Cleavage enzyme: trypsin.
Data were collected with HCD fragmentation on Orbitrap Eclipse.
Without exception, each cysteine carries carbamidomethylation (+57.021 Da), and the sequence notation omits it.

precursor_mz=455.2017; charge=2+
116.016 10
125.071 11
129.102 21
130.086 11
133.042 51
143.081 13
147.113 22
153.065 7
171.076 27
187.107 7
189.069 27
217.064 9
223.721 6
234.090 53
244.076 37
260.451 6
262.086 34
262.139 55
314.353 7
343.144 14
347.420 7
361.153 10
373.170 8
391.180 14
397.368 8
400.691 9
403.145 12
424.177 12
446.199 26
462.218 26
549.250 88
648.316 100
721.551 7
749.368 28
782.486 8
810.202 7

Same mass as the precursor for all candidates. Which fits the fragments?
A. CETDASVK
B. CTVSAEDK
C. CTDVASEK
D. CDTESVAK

B. Matched b and y fragment ions: 2 for A, 9 for B, 4 for C and 2 for D.

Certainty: 0.99
Annotated peaks: 147.113 (y1) | 262.139 (y2) | 391.180 (y3) | 462.218 (y4) | 549.250 (y5) | 648.316 (y6) | 749.368 (y7) | 262.086 (b2) | 361.153 (b3) | 129.102 (y1-H2O) | 130.086 (y1-NH3) | 373.170 (y3-H2O) | 244.076 (b2-H2O) | 343.144 (b3-H2O) | 133.042 (a1) | 234.090 (a2) | 446.199 (p-H2O^2+) | 187.107 (internal-VS) | 403.145 (internal-SAED)